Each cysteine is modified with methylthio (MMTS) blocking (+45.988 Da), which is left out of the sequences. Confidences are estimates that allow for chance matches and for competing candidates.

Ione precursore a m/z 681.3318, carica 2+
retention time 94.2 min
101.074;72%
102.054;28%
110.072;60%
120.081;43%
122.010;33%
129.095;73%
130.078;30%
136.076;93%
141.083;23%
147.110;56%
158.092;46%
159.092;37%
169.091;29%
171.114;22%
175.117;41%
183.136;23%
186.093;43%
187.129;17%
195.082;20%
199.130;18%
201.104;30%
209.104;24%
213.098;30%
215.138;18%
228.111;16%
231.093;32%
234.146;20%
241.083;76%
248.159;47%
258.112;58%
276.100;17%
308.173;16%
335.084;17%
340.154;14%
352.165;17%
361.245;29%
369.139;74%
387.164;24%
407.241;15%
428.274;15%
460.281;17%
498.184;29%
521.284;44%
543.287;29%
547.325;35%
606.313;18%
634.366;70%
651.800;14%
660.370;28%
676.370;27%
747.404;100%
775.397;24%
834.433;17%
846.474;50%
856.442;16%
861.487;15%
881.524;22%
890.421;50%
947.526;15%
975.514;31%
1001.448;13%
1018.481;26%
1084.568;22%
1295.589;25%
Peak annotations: 248.159 = y2; 361.245 = y3; 547.325 = y4; 676.370 = y5; 747.404 = y6; 846.474 = y7; 975.514 = y8; 543.287 = y9-H2O++; 241.083 = b2-H2O; 369.139 = b3-H2O; 498.184 = b4-H2O; 102.054 = a1; 387.164 = internal-AEW; 159.092 = imm(W)
Peptide: EEQEVAEWLTK (0.99)
Calculated mass: 1360.6511 Da; Mass error: -1.5 ppm; Share of listed intensity explained: 29%; Bond coverage: 7 of 10; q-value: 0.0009

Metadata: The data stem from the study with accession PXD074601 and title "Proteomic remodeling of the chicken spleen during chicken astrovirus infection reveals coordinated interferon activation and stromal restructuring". Taxon: Gallus gallus. Conditions of this sample: strain: specific-pathogen-free White Leghorn; material: spleen; time: 4 days post-infection. The peptides come from proteins digested with trypsin. Instrument used: Q Exactive.